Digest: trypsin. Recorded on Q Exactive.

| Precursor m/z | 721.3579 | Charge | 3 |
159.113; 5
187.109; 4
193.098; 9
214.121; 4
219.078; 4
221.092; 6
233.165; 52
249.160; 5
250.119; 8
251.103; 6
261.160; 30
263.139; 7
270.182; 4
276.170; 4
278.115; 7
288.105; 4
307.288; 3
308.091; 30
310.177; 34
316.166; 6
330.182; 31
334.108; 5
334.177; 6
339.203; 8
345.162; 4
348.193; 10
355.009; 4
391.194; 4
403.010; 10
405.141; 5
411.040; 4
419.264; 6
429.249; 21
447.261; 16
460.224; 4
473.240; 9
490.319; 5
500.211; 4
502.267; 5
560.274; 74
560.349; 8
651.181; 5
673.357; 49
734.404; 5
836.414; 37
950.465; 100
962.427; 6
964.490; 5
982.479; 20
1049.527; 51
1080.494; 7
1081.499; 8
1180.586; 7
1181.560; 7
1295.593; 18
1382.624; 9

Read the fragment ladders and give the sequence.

The precursor sits at m/z 721.3579 with charge 3+, so the neutral mass is 2161.052 Da.

y-ion ladder, read starting at the C-terminus, from H2O plus a proton (19.018):
y2 310.177: +291.159 = a gap (could be K + Y, in either order)
y3 473.240: +163.063 = Y
y4 560.274: +87.034 = S
y5 673.357: +113.083 = L/I
y6 836.414: +163.057 = Y
y7 950.465: +114.051 = N
y8 1049.527: +99.062 = V
y9 1180.586: +131.059 = M
y10 1295.593: +115.007 = a mass that would fit D
y11 1382.624: +87.031 = S
Subtracting the last y ion from MH+: 779.44 = a gap (residues unknown)

b ions in order from the N-terminus, measured from a proton (1.007):
b2 261.160: +260.153 = a gap (could be F + L/I, in either order)
b3 348.193: +87.033 = S
b4 447.261: +99.068 = V
b5 560.349: +113.088 = L/I
b 982.479: +422.130 = a gap (residues unknown)

From b 560.349, y 1382.624 and the neutral mass: 220.09 = a gap (could be G + Y, in either order)

Combined: <gap 260.153>SVL<gap 220.09>S<gap 115.007>MVNYLSY<gap 291.159>. These steps give only the mass of each gap. Any L could be I.

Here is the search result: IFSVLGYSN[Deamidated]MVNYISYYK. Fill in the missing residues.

- IF: calculated 260.152, observed 260.153
- GY: calculated 220.085, observed 220.09
- N[Deamidated]: calculated 115.027, observed 115.007
- YK: calculated 291.158, observed 291.159
Total: 2161.044 Da calculated, 2161.052 Da from the precursor.

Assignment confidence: firm
Assigned peaks: 950.47 = y7; 560.27 = y4; 233.17 = a2; 1049.53 = y8; 673.36 = y5; 836.41 = y6; 310.18 = y2; 330.18 = b3-H2O; 261.16 = b2; 429.25 = b4-H2O; 982.48 = b9; 1295.59 = y10; 447.26 = b4; 348.19 = b3; 1382.62 = y11; 473.24 = y3; 193.10 = int(GY-CO); 560.35 = b5; 250.12 = int(NY-CO); 278.12 = int(NY); 1180.59 = y9; 221.09 = int(GY); 316.17 = int(FSV-H2O); 251.10 = int(YS); 334.18 = int(FSV); 419.26 = a4; 964.49 = b9-H2O; 159.11 = int(SV-CO); 334.11 = int(SN[Deamidated]M); 270.18 = int(VLG); 345.16 = int(MVN); 187.11 = int(SV); 214.12 = int(VN)